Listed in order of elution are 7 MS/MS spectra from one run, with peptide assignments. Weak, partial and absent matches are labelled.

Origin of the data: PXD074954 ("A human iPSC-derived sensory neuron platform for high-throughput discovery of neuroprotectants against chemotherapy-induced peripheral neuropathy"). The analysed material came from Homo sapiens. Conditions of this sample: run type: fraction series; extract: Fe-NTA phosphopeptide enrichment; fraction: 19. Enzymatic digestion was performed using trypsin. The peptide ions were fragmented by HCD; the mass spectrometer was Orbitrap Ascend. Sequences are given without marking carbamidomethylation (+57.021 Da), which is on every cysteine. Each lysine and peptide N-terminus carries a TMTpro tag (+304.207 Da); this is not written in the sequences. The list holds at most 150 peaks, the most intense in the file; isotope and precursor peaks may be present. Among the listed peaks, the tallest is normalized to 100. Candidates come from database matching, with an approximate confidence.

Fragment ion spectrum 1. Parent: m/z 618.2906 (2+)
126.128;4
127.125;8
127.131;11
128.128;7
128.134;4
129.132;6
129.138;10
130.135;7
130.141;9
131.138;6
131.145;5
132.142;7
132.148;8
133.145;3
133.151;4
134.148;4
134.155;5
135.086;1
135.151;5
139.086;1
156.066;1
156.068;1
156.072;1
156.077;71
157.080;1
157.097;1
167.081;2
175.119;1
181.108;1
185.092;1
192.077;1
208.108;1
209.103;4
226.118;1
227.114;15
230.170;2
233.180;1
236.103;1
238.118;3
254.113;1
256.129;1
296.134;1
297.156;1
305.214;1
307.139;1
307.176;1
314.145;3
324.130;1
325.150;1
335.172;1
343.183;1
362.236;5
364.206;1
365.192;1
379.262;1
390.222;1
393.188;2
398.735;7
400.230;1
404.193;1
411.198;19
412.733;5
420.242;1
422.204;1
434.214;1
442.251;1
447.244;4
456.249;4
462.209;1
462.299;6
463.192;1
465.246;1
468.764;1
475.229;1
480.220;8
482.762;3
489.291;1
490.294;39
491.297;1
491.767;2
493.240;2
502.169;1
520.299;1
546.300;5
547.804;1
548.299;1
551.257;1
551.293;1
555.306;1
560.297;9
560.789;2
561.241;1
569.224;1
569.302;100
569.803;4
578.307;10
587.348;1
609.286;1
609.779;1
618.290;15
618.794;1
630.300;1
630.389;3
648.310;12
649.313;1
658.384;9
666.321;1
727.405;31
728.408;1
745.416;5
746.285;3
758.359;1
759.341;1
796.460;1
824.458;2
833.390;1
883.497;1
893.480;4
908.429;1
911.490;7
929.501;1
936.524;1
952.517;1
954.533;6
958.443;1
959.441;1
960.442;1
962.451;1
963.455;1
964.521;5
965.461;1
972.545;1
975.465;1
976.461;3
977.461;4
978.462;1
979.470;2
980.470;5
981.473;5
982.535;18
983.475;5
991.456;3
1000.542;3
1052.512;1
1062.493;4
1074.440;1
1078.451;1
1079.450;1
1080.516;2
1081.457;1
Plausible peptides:
- GQPAS[+79.9663]PSAH | 0.99
Ions assigned:
126.128  reporter
127.125  reporter
127.131  reporter
128.128  reporter
128.134  reporter
129.132  reporter
129.138  reporter
130.135  reporter
130.141  reporter
131.138  reporter
131.145  reporter
132.142  reporter
132.148  reporter
133.145  reporter
133.151  reporter
134.148  reporter
134.155  reporter
135.151  reporter
156.077  y1
157.080  y1 13C
157.097  int PS-CO
167.081  int PS-H2O
185.092  int PS
209.103  y2-H2O
226.118  int QP
227.114  y2
238.118  int PSA-H2O
256.129  int PSA
296.134  y3-H2O
297.156  int QPA
305.214  tag ion
314.145  y3
362.236  b1
393.188  y4-H2O
411.198  y4
462.299  a2
480.220  y5-H3PO4
490.294  b2
491.297  b2 13C
551.257  y6-H3PO4
569.302  p-H3PO4^2+
569.803  p-H3PO4^2+ 13C
587.348  b3
609.286  p-H2O^2+
609.779  p-NH3^2+
618.290  p^2+
618.794  p^2+ 13C
630.389  a4
648.310  y7-H3PO4
649.313  y7-H3PO4 13C
658.384  b4
727.405  b5-H3PO4
728.408  b5-H3PO4 13C
746.285  y7
824.458  b6-H3PO4
911.490  b7-H3PO4
982.535  b8-H3PO4
991.456  b7-H2O
1062.493  b8-H2O

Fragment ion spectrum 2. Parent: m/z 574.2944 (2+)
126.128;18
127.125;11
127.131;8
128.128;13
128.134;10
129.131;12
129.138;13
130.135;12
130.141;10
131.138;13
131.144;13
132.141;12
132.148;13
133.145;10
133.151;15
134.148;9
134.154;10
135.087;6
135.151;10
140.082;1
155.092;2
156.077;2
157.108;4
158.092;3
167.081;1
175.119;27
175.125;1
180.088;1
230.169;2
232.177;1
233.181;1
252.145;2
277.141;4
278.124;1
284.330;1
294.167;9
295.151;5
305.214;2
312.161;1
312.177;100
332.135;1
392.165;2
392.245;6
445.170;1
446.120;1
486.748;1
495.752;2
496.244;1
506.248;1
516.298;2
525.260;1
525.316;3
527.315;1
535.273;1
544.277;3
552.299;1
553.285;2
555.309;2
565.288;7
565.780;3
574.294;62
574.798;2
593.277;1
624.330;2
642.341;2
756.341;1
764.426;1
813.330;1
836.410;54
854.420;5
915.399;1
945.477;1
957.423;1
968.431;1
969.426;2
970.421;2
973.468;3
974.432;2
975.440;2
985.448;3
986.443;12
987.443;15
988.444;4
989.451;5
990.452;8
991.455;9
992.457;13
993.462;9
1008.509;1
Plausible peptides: none found

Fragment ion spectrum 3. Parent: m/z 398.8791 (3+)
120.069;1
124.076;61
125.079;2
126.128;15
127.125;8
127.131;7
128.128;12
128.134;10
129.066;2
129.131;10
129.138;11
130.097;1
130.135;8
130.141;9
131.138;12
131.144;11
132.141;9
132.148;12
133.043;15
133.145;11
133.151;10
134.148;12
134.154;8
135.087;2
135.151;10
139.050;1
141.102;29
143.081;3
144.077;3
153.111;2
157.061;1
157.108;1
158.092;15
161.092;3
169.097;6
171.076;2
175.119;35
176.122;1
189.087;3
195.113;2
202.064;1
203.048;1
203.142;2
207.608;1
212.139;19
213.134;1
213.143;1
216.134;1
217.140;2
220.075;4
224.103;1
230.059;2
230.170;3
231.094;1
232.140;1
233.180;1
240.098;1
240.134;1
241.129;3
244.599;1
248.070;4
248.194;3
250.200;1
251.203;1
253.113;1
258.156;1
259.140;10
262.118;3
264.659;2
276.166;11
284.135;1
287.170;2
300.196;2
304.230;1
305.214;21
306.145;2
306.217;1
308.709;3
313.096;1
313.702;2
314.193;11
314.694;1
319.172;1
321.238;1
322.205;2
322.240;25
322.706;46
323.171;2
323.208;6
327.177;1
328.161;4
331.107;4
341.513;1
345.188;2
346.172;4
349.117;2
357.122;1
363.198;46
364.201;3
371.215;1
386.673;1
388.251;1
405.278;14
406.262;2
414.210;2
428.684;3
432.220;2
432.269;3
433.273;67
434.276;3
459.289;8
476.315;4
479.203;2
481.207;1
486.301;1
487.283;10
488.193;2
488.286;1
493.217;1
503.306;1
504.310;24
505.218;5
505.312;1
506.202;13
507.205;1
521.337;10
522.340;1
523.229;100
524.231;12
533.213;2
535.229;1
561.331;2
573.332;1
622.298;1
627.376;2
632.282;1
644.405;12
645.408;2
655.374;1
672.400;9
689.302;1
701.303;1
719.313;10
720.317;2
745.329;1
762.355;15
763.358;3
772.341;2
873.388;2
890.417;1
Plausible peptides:
- QAS[-18.0106]VCSTR | 0.90
Ions assigned:
126.128  reporter
127.125  reporter
127.131  reporter
128.128  reporter
128.134  reporter
129.131  reporter
129.138  reporter
130.135  reporter
130.141  reporter
131.138  reporter
131.144  reporter
132.141  reporter
132.148  reporter
133.043  Imm-C(cam)
133.145  reporter
133.151  reporter
134.148  reporter
134.154  reporter
135.151  reporter
141.102  int S[-18.0106]V-CO
157.108  y1-H2O
158.092  y1-NH3
161.092  int ST-CO
169.097  int S[-18.0106]V
171.076  int ST-H2O
175.119  y1
176.122  y1 13C
189.087  int ST
220.075  int CS-CO
230.059  int CS-H2O
240.134  int AS[-18.0106]V
248.070  int CS
253.113  y4-H2O^2+
258.156  y2-H2O
259.140  y2-NH3
262.118  y4^2+
276.166  y2
305.214  tag ion
306.217  tag ion 13C
331.107  int CST-H2O
345.188  y3-H2O
346.172  y3-NH3
349.117  int CST
363.198  y3
364.201  y3 13C
405.278  a1
433.273  b1
434.276  b1 13C
476.315  a2
486.301  b2-H2O
487.283  b2-NH3
488.286  b2-NH3 13C
504.310  b2
505.218  y4-H2O
505.312  b2 13C
506.202  y4-NH3
507.205  y4-NH3 13C
523.229  y4
524.231  y4 13C
573.332  b3
622.298  y5
644.405  a4
645.408  a4 13C
655.374  b4-NH3
672.400  b4
745.329  y7-NH3
762.355  y7
763.358  y7 13C

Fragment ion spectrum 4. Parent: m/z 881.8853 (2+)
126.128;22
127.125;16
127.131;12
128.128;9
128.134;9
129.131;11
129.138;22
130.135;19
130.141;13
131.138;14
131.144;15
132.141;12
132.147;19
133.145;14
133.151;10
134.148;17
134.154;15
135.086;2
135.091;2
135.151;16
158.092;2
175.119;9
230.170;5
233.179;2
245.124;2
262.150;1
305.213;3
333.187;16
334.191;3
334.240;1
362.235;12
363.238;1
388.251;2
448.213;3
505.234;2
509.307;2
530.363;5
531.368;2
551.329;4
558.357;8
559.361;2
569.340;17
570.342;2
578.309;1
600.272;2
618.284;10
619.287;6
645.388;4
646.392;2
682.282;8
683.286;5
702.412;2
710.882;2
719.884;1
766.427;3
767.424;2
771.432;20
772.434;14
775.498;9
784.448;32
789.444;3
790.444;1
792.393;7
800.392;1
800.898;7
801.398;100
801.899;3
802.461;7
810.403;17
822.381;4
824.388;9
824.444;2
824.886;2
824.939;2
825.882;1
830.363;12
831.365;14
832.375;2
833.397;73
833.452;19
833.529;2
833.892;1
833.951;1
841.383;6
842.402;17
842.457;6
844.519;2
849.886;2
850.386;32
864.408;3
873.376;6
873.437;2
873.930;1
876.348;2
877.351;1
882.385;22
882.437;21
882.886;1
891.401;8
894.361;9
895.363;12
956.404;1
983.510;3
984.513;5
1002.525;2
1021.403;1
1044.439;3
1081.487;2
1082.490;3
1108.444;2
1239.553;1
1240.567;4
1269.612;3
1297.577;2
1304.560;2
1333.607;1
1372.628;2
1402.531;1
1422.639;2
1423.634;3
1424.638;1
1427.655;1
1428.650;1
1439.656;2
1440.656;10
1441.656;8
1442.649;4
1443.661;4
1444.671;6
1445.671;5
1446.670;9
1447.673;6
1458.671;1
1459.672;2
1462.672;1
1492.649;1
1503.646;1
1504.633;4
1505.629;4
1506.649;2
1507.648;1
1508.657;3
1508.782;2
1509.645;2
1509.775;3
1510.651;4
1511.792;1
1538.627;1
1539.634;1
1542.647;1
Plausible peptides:
- GPVSGSPDS[+79.9663]M[+15.9949]N[+0.9840]ASR | 0.70
Ions assigned:
126.128  reporter
127.125  reporter
127.131  reporter
128.128  reporter
128.134  reporter
129.131  reporter
129.138  reporter
130.135  reporter
130.141  reporter
131.138  reporter
131.144  reporter
132.141  reporter
132.147  reporter
133.145  reporter
133.151  reporter
134.148  reporter
134.154  reporter
135.151  reporter
158.092  y1-NH3
175.119  y1
245.124  y2-NH3
262.150  y2
305.213  tag ion
333.187  y3
334.191  y3 13C
334.240  a1
362.235  b1
363.238  b1 13C
448.213  y4
530.363  a3
531.368  a3 13C
558.357  b3
559.361  b3 13C
645.388  b4
646.392  b4 13C
702.412  b5
771.432  b6-H2O
772.434  b6-H2O 13C
789.444  b6
790.444  b6 13C
849.886  p-CH4SO^2+
873.376  p-NH3^2+
876.348  y8-H3PO4
877.351  y8-H3PO4 13C
983.510  b8-H2O

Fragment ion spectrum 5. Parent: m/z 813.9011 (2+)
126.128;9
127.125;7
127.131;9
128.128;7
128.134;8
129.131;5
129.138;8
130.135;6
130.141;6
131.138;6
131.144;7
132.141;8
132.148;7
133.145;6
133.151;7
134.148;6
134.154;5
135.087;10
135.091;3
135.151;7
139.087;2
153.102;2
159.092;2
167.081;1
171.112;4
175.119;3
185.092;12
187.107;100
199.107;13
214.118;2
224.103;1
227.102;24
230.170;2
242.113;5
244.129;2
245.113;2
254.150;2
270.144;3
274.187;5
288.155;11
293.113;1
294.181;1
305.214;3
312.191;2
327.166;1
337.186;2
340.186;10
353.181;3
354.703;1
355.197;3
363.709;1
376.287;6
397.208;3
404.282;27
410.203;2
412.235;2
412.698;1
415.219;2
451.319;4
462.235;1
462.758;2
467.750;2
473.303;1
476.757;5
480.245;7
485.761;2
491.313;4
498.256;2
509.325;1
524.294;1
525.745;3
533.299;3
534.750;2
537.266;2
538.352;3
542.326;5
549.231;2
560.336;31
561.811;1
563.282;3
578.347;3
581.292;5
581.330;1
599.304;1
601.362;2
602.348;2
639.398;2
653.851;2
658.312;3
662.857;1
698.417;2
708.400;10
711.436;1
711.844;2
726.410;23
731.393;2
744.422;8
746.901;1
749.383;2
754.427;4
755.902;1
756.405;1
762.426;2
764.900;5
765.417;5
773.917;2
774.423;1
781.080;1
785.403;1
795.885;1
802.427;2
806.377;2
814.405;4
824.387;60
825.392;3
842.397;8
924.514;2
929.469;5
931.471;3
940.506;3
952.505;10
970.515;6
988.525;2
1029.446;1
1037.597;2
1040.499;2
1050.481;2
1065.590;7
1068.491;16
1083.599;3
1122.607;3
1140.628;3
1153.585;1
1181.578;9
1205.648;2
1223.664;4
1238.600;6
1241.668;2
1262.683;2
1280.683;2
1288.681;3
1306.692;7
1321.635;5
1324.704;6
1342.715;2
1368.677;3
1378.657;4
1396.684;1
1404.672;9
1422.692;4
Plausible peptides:
- VSS[+79.9663]PSPELGTTPA | 0.95
- VSSPS[+79.9663]PELGTTPA | 0.05
Ions assigned under the best match:
126.128  reporter
127.125  reporter
127.131  reporter
128.128  reporter
128.134  reporter
129.131  reporter
129.138  reporter
130.135  reporter
130.141  reporter
131.138  reporter
131.144  reporter
132.141  reporter
132.148  reporter
133.145  reporter
133.151  reporter
134.148  reporter
134.154  reporter
135.151  reporter
167.081  int PS-H2O
171.112  int LG
185.092  int PS
187.107  y2
199.107  int TP
227.102  int PE
270.144  y3-H2O
288.155  y3
305.214  tag ion
340.186  int PEL
376.287  a1
397.208  int PELG
404.282  b1
473.303  b2-H2O
491.313  b2
498.256  int PELGT
560.336  b3-H3PO4
581.292  int PSPELG
599.304  int PELGTT
658.312  b3
744.422  b5-H3PO4
785.403  y8
814.405  a5
824.387  b5-H2O
825.392  b5-H2O 13C
842.397  b5
970.515  b7-H3PO4
1040.499  a7
1050.481  b7-H2O
1068.491  b7
1083.599  b8-H3PO4
1140.628  b9-H3PO4
1153.585  a8
1181.578  b8
1238.600  b9
1241.668  b10-H3PO4
1321.635  b10-H2O
1342.715  b11-H3PO4
1422.692  b11-H2O

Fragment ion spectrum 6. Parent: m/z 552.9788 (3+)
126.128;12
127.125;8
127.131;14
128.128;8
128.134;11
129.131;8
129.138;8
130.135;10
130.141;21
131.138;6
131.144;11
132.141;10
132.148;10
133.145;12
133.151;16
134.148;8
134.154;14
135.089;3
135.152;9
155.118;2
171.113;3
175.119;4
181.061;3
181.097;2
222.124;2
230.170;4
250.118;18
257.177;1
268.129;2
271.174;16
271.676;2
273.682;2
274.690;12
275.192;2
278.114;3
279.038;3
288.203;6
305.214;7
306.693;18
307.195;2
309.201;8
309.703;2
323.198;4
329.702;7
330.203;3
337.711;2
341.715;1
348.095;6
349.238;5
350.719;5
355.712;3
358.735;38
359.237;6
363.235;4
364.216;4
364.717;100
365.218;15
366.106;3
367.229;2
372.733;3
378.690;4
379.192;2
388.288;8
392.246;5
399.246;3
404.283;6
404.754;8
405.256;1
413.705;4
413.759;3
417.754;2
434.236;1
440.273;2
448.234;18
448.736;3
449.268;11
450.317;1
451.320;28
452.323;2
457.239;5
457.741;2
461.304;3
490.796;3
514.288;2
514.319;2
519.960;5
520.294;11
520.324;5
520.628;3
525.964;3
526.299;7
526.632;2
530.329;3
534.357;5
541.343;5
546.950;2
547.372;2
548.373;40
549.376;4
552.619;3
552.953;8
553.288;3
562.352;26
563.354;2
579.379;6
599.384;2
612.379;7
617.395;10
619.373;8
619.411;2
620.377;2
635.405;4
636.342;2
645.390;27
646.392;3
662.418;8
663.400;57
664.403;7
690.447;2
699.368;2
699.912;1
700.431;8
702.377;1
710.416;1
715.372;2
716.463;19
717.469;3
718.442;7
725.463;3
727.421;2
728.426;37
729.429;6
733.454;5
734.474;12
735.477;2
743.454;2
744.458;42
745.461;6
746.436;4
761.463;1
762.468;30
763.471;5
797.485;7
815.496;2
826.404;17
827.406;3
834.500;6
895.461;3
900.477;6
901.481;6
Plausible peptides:
- VHAIT[+79.9663]ATQK | 0.70
- VHAITAT[+79.9663]QK | 0.20
Ions assigned under the best match:
126.128  reporter
127.125  reporter
127.131  reporter
128.128  reporter
128.134  reporter
129.131  reporter
129.138  reporter
130.135  reporter
130.141  reporter
131.138  reporter
131.144  reporter
132.141  reporter
132.148  reporter
133.145  reporter
133.151  reporter
134.148  reporter
134.154  reporter
135.152  reporter
271.174  b2^2+
271.676  b2^2+ 13C
305.214  tag ion
306.693  b3^2+
307.195  b3^2+ 13C
363.235  b4^2+
367.229  y4-H2O^2+
404.283  b1
404.754  b5-H3PO4^2+
405.256  b5-H3PO4^2+ 13C
417.754  y5-H3PO4^2+
440.273  b6-H3PO4^2+
451.320  y1
452.323  y1 13C
490.796  b7-H3PO4^2+
520.324  p-H3PO4^3+
541.343  b2
562.352  y2-NH3
563.354  y2-NH3 13C
579.379  y2
612.379  b3
662.418  y3-H2O
663.400  y3-NH3
664.403  y3-NH3 13C
725.463  b4
733.454  y4-H2O
834.500  y5-H3PO4

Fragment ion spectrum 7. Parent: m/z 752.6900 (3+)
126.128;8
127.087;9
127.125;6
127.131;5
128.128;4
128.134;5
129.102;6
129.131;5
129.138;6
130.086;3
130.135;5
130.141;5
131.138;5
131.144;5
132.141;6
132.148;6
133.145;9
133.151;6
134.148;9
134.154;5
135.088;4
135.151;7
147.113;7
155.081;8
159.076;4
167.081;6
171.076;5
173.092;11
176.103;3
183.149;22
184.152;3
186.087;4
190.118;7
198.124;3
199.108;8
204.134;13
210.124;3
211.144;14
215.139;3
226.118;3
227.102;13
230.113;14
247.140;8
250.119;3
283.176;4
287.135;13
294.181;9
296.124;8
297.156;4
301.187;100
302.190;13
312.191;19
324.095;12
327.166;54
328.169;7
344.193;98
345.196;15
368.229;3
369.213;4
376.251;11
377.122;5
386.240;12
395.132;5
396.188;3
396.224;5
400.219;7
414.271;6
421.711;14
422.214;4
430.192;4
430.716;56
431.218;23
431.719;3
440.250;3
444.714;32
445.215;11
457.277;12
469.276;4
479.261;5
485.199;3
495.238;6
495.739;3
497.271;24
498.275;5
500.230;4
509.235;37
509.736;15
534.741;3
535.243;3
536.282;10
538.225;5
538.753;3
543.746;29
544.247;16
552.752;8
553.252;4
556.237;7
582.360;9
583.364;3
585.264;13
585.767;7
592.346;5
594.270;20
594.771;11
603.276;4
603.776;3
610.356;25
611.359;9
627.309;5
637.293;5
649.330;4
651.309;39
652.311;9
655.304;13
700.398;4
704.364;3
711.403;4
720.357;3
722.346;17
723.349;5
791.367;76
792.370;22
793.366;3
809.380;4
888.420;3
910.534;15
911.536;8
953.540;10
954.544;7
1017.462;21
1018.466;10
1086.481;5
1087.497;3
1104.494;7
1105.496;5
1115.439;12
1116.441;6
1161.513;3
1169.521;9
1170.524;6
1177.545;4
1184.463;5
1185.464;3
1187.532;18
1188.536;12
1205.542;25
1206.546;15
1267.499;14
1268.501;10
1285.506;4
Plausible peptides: unidentified